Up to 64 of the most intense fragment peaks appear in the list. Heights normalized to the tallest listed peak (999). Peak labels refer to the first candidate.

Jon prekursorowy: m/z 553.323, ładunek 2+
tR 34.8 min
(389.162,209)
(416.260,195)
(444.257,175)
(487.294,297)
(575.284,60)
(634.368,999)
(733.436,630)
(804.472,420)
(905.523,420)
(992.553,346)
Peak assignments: 416.260 y4, 487.294 y5, 634.368 y6, 733.436 y7, 804.472 y8, 905.523 y9, 992.553 y10, 444.257 y9-H2O 2+
Peptide call: LSTAVFAGLAR, 99%
Modified residues: none; Monoisotopic mass: 1104.6291 Da; Cleavages seen: 7 of 10; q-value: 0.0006; Stretches of unproven order: G8-R11

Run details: Source organism: Arabidopsis thaliana. The sample: strain: Col-0; time: 2.5 weeks growth; medium: soil, 16 hour photoperiod. Enzyme used for proteolysis: trypsin. Recorded on Q Exactive.